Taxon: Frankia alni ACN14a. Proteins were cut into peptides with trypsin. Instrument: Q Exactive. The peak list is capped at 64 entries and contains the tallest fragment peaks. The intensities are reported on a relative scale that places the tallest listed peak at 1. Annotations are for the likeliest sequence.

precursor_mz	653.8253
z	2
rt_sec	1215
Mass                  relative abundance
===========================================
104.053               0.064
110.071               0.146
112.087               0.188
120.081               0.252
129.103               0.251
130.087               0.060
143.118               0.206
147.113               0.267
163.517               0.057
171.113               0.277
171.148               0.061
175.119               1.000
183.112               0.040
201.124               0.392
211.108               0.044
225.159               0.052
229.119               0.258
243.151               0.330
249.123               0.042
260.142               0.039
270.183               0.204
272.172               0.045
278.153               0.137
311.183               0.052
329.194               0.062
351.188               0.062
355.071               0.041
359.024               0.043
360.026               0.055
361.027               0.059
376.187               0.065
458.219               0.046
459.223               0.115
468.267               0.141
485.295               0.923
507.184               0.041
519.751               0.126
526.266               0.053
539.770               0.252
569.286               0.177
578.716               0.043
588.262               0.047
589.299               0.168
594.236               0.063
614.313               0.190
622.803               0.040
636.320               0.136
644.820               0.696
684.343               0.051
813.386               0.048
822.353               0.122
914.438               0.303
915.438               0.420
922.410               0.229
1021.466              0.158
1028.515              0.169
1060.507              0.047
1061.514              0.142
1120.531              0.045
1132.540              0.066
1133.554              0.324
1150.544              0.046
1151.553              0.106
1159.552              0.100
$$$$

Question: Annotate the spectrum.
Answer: 112.087 immonium R-NH3, 120.081 immonium F, 175.119 y1, 201.124 a2, 211.108 b2-H2O, 229.119 b2, 249.123 internal-FT, 311.183 internal-GPR, 351.188 y6(2+), 376.187 b3, 459.223 b4-H2O, 468.267 y4-NH3, 485.295 y4, 539.770 y9(2+), 588.262 b5-H2O, 589.299 y10(2+), 644.820 precursor-H2O(2+), 684.343 y6-NH3, 813.386 y7-NH3, 822.353 b7, 914.438 y8-NH3, 1132.540 b10

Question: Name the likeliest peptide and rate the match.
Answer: EVFTETDGPRR (confidence 0.99)

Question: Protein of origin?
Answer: GTPase Der (der, Q0RNI4), residues 227 to 237.